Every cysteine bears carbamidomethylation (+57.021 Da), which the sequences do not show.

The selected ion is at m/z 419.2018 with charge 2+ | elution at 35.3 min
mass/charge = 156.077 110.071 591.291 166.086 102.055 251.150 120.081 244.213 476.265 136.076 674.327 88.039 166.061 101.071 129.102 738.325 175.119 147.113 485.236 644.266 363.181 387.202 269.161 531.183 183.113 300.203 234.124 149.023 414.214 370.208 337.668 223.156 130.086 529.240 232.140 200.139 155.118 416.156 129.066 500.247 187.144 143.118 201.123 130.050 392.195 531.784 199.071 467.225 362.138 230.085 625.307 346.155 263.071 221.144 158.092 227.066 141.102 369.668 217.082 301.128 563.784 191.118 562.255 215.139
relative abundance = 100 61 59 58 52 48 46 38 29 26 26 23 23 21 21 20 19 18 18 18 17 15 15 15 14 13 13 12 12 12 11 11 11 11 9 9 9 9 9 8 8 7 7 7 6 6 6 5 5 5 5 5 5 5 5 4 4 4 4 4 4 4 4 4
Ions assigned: 591.291: y_5, 476.265: y_4, 674.327: y_6-CH4SO, 88.039: D immonium, 738.325: y_6, 175.119: y_1, 363.181: y_3, 387.202: prec-CH4SO(2+), 183.113: b_2-CH4SO, 337.668: y_6-CH4SO(2+), 232.140: y_2, 362.138: b_3, 346.155: y_3-NH3, 158.092: y_1-NH3, 369.668: y_6(2+)
Putative IDs:
* VM[Oxidation]DIMGR	99%
Molecular formula: C33H60N10O11S2; Mass error: +0.7 ppm; Explained intensity: 24%; Bond coverage: 6 of 6; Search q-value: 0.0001; Taxon: Entamoeba histolytica; Order taken from the database: none
Likely interfering peptide: IHYDDEDTLH, 3+, precursor 419.85. Ions: 156.077: y_1, 251.150: b_2, 269.161: y_2, 370.208: y_3, 414.214: b_3, 485.236: y_4, 529.240: b_4, 644.266: b_5

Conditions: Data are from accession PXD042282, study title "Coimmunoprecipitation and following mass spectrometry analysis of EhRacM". The specimen is from Entamoeba histolytica HM-1:IMSS. Sample details: strain: HM-1:IMSS; material: trophozoites; genotype: empty vector (pEhEx-HA mock); treatment: DSP crosslinking; medium: BIS medium; extract: anti-HA co-immunoprecipitation eluate. For digestion, trypsin was used. The spectra were recorded on Orbitrap Fusion Lumos.